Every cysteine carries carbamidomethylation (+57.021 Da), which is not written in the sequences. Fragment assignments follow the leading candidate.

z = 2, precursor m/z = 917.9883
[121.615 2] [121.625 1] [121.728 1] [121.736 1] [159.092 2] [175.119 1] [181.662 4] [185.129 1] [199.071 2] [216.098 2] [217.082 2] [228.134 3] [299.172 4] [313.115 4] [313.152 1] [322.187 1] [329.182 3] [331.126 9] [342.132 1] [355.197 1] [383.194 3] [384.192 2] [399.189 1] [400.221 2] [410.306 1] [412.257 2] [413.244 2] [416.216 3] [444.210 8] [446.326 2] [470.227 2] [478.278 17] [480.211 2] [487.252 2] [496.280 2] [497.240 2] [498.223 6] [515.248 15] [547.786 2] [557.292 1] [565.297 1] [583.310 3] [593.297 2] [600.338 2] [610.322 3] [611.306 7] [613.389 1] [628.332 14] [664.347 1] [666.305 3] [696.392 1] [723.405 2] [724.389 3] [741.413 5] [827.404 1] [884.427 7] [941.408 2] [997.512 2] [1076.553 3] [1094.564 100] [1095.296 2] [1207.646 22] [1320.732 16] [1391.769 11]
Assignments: 175.119 (y1), 185.129 (int(LA)), 199.071 (b2-H2O), 216.098 (int(TN)), 217.082 (b2), 228.134 (int(NL)), 299.172 (int(NLA)), 313.115 (b3-H2O), 322.187 (y2), 329.182 (int(TNL)), 331.126 (b3), 400.221 (int(TNLA)), 412.257 (int(NLAL)), 416.216 (a4), 444.210 (b4), 478.278 (y4), 487.252 (a5), 497.240 (b5-H2O), 498.223 (b5-NH3), 515.248 (b5), 547.786 (y10++), 600.338 (a6), 610.322 (b6-H2O), 611.306 (b6-NH3), 628.332 (b6), 664.347 (y6), 696.392 (y13++), 723.405 (b7-H2O), 724.389 (b7-NH3), 741.413 (b7), 827.404 (y7), 884.427 (y8), 997.512 (y9), 1076.553 (y10-H2O), 1094.564 (y10), 1207.646 (y11), 1320.732 (y12), 1391.769 (y13)
Top candidate: DTNLALLPIGYADGVFR
Certainty: near certain, 99%
PTMs: none | Precursor error: -0.2 ppm | Backbone bonds with an ion: 13 of 16 | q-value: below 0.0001 | Organism: Mycobacterium tuberculosis | Residues whose order the peaks leave open: D1-T2, A12-D13, G14-V15

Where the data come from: Sampled organism(s): Mycobacterium tuberculosis H37Rv. Peptides were produced with trypsin as the protease. Run on Orbitrap Eclipse.